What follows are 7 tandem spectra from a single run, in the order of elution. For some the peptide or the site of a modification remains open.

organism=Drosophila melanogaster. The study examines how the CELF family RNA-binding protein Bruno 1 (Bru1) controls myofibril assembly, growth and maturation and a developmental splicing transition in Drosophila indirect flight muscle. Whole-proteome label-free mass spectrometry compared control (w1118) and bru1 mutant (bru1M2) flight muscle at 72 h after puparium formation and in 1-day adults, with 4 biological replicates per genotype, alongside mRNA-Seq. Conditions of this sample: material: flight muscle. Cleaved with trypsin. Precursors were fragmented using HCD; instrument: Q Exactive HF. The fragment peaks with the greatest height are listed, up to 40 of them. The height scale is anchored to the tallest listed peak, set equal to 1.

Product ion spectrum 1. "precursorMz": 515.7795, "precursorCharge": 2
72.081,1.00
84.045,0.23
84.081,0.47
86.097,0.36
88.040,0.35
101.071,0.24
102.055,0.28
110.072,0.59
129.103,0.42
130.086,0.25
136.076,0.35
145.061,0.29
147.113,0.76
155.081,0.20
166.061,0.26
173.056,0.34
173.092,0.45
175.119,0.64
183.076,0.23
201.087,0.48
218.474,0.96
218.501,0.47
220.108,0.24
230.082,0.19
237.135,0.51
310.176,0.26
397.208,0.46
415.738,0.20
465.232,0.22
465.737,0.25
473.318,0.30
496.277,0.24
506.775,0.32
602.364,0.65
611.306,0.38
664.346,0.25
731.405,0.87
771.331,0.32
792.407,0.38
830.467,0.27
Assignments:
72.081: immonium V
84.045: immonium E-H2O
86.097: immonium L/I
102.055: a1
173.092: a2
175.119: y1
183.076: b2-H2O
201.087: b2
415.738: y6^2+
473.318: y3
506.775: p-H2O^2+
602.364: y4
731.405: y5
830.467: y6
Shortlist:
1. EAVEEK(cam)LR (more likely than not)
Observed mass: 1029.544 Da

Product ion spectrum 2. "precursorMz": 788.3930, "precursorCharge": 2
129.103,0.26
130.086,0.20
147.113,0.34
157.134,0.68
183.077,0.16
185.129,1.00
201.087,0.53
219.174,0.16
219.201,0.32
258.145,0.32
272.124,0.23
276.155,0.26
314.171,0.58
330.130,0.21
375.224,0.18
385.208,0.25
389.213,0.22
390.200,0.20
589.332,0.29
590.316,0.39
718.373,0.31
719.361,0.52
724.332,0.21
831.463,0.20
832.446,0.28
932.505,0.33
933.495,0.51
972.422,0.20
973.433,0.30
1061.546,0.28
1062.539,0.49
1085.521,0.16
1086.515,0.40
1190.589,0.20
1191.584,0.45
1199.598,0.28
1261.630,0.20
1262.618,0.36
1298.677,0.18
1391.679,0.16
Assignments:
129.103: y1-H2O
130.086: y1-NH3
147.113: y1
157.134: a2
183.077: internal AE-H2O
185.129: b2
201.087: internal AE
258.145: y2-H2O
272.124: internal AEA
276.155: y2
314.171: b3
330.130: internal EAE
385.208: b4
390.200: y3
590.316: y5
719.361: y6
832.446: y7
933.495: y8
1062.539: y9
1191.584: y10
1262.618: y11
1391.679: y12
Shortlist:
1. LAEAEETIESLNQ(deam)K (highly likely)
2. LAEAEETIESLN(deam)QK (less likely)
PTMs: deamidation on Q13
Observed mass: 1574.771 Da

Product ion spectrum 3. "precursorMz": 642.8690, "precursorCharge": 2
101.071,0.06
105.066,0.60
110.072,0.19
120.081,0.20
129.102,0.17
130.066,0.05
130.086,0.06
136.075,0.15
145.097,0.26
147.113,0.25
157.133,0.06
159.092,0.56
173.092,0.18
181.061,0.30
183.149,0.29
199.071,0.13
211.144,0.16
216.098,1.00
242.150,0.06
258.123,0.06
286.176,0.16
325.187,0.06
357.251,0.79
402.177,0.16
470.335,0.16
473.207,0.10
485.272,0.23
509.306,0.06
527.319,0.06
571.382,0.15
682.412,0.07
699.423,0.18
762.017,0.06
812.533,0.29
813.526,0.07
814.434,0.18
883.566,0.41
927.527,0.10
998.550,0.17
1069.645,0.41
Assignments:
101.071: immonium Q
129.102: y1-H2O
130.086: y1-NH3
147.113: y1
159.092: immonium W
183.149: internal LP-CO
199.071: b2-NH3
211.144: internal LP
216.098: b2
242.150: internal LQ
258.123: internal WA
357.251: y3
402.177: b3
470.335: y4
473.207: b4
571.382: y5
682.412: y6-NH3
812.533: y7
883.566: y8
1069.645: y9
Shortlist:
1. SQWALQTLPLK (almost certain)
PTMs: none
Observed mass: 1283.723 Da

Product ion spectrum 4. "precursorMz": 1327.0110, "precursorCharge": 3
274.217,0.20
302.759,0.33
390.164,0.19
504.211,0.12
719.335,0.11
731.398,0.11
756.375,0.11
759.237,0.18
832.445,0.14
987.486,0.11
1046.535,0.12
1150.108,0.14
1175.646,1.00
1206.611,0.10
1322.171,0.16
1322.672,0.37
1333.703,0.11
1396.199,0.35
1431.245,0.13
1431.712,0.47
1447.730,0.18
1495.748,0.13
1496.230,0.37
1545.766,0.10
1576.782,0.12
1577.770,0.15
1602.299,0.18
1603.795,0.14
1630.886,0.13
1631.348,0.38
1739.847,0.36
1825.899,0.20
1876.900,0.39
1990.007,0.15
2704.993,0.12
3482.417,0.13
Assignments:
390.164: internal PYE
731.398: y6
832.445: y7
1150.108: y20^2+
1175.646: y10
1322.171: y23^2+
1322.672: b23^2+
1333.703: y12
1431.245: y25^2+
1447.730: y13
1495.748: y26^2+
1576.782: y14
1602.299: y28^2+
1739.847: y15
1876.900: y16
1990.007: y17
Shortlist:
1. ITLGPYENVEAFSQEPLVIHYENSAPFVTVNTLER isolated at M+2 (about even)
2. ITLGPYENVEAFSQ(deam)EPLVIHYENSAPFVTVNTLER isolated at M+1 (less likely)
Observed mass: 3978.011 Da (M+2 peak)

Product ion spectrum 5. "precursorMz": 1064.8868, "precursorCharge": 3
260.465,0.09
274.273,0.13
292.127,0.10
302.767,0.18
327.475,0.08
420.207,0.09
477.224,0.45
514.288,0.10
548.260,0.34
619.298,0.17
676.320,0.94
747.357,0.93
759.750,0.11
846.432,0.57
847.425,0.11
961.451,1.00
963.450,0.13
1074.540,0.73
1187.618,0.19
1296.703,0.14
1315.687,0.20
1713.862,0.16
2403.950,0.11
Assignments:
292.127: internal YGA
420.207: y3
477.224: y4
514.288: b5
548.260: y5
619.298: y6
676.320: y7
747.357: y8
846.432: y9
961.451: y10
1074.540: y11
1187.618: y12
1296.703: b13
1315.687: y14
Shortlist:
1. SLLAEIAVYHGAADSTLYGALLDVAGAAGNMR isolated at M+2 (highly likely)
PTMs: none
Observed mass: 3191.639 Da (M+2 peak)

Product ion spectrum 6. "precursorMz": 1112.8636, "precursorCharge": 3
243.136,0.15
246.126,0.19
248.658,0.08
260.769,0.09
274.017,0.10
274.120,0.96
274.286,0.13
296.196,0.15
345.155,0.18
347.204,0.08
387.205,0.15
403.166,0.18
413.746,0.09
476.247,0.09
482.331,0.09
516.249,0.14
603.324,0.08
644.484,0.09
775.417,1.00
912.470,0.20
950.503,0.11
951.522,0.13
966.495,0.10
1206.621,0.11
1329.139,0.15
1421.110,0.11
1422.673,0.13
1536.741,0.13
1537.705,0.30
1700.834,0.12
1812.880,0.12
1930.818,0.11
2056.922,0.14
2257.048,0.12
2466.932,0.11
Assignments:
243.136: internal LE
246.126: a2
274.120: b2
387.205: b3
403.166: internal C(cam)LE
516.249: b4
775.417: y7
912.470: y8
1206.621: y10
1422.673: y12
1536.741: y13
1812.880: y15
2056.922: y17
Shortlist:
1. IC(cam)LEYWNSLVEDLYNSEFFHPTLESTK isolated at M+2 (more likely than not)
2. IC(cam)LEYWN(deam)SLVEDLYNSEFFHPTLESTK isolated at M+1 (less likely)
Observed mass: 3335.569 Da (M+2 peak)

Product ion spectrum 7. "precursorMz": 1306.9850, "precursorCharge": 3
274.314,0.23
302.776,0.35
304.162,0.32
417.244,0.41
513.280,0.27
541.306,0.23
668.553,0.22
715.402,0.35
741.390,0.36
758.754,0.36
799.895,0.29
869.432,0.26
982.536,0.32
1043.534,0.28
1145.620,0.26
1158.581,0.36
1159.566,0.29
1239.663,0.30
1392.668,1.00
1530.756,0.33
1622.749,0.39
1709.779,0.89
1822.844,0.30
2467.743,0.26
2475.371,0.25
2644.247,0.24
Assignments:
304.162: y2
417.244: y3
513.280: b4
715.402: y6
741.390: b6
799.895: b14^2+
869.432: b7
982.536: b8
1043.534: y9
1158.581: y10
1239.663: b11
1392.668: y12
1622.749: y14
1709.779: y15
Shortlist:
1. RNELIDQLSGLDDELADVVISTESFDNVDNALIER isolated at M+1 (highly likely)
PTMs: none
Observed mass: 3917.933 Da (M+1 peak)